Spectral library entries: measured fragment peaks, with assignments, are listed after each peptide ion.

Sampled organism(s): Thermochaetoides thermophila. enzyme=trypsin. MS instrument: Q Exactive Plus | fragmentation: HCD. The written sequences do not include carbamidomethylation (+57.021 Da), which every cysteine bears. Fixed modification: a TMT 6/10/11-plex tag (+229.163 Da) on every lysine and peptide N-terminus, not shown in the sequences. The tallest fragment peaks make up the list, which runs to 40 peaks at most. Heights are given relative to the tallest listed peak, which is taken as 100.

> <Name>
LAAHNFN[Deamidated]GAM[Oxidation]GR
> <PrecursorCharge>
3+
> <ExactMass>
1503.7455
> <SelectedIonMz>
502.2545
(110.071; 65.7) "imm. H" | (120.080; 4.1) "imm. F" | (173.464; 3.8) | (175.118; 6.7) "y1" | (230.170; 7.0) "intact tag" | (234.123; 4.8) | (248.181; 3.6) | (297.699; 14.4)
(311.696; 34.7) "b4(2+)" | (315.176; 3.6) "y3-64" | (343.253; 5.5) "b1" | (354.721; 5.1) | (368.718; 37.7) "b5(2+)" | (376.275; 3.6) | (414.290; 23.4) "b2" | (419.741; 4.4)
(428.254; 4.2) | (442.252; 5.0) "b6(2+)" | (443.235; 31.9) "y5-64" | (457.332; 7.0) "a3" | (475.246; 9.8) | (477.322; 3.9) | (480.922; 9.7) "p-64(3+)" | (484.323; 4.2)
(485.327; 100.0) "b3" | (491.252; 9.2) "b7-17(2+)" | (496.580; 4.6) "p-17(3+)" | (499.765; 6.9) "b7(2+)" | (507.233; 15.2) "y5" | (528.276; 3.8) "b8(2+)" | (558.262; 27.0) "y6-64" | (594.391; 5.1) "a4"
(622.260; 15.8) "y6" | (622.386; 14.4) "b4" | (705.330; 26.6) "y7-64" | (769.328; 12.2) "y7" | (802.346; 7.3) | (819.373; 22.6) "y8-64" | (846.482; 6.7) | (883.370; 6.6) "y8"
Confidence in the match: almost certain